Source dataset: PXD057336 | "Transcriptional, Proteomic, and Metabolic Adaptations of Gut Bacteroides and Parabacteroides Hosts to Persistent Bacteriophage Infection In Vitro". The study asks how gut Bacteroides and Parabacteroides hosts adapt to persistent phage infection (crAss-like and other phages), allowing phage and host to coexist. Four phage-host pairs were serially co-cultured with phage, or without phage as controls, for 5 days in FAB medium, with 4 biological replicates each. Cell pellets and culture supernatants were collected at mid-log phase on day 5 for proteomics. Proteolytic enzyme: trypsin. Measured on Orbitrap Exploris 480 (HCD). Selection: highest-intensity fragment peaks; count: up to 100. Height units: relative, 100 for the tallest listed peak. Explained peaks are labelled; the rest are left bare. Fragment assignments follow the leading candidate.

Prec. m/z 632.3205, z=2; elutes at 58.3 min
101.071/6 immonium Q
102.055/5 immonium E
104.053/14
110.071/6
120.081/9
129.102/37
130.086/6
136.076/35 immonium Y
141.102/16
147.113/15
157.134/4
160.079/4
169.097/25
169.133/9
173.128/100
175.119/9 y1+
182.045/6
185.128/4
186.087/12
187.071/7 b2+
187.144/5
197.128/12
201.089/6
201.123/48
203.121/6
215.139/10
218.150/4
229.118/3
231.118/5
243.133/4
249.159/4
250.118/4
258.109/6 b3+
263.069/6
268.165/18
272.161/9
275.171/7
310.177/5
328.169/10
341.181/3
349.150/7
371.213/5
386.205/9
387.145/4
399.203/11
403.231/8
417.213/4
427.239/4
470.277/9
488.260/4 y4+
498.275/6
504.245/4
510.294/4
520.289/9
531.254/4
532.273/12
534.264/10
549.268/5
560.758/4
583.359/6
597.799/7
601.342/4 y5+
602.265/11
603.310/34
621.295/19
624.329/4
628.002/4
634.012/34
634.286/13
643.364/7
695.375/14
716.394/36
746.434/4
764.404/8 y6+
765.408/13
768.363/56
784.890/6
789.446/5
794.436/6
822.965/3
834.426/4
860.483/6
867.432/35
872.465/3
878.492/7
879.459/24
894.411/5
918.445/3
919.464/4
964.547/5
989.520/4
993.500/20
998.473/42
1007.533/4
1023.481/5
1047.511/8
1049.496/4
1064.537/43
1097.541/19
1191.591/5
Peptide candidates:
#1 DAAEIYIQQGR | 0.90
Molecular formula: C54H86N16O19
Share of listed intensity explained: 7%
Neutral mass: 1262.626 Da
Likely also present: APVMVFSGTNSR (2+), giving b2+ = 169.097; b3+ = 268.165; b5+ = 498.275; y5+ = 534.264; y6+ = 621.295; y7+ = 768.363; y8+ = 867.432; y9+ = 998.473; y10+ = 1097.541